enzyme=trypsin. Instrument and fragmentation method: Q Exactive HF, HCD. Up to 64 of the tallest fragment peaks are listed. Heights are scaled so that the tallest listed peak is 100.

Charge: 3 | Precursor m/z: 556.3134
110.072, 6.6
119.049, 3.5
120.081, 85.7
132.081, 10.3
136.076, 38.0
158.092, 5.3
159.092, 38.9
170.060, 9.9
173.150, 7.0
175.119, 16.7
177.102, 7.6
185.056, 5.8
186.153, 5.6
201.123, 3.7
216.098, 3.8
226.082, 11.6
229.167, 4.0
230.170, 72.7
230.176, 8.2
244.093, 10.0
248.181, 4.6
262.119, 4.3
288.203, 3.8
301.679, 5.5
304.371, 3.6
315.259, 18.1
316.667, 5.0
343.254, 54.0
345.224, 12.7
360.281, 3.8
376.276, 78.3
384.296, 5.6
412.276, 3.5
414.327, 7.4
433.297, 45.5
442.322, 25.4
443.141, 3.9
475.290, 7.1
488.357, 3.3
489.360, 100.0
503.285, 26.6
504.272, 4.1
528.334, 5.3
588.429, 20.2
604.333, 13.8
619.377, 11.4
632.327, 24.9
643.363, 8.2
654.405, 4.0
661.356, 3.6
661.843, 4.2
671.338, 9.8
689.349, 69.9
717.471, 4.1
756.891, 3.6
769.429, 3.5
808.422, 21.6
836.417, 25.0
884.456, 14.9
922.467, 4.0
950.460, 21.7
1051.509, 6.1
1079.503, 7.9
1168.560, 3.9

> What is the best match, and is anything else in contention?
(+229.16)-LC(+57.02)EGFNEVLK(+229.16), confident, 99%

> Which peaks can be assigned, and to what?
376.28 (y1), 489.36 (y2), 588.43 (y3), 717.47 (y4), 343.25 (b1), 503.29 (b2), 632.33 (b3), 689.35 (b4), 836.42 (b5), 950.46 (b6), 1079.50 (b7), 671.34 (b4-H2O), 315.26 (a1), 475.29 (a2), 604.33 (a3), 661.36 (a4), 808.42 (a5), 922.47 (a6), 1051.51 (a7), 216.10 (int NE-CO), 226.08 (int NE-H2O), 244.09 (int NE), 262.12 (int FN), 120.08 (Imm-F), 230.17 (intact tag)

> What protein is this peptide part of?
Coiled-coil-helix-coiled-coil-helix domain-containing protein 2 (CHCHD2, Q9Y6H1), residues 133 to 142.

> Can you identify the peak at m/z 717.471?
Peak at m/z 717.471, assigned y4: the last 4 residues (EVLK), charge 1+.

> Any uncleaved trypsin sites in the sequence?
No.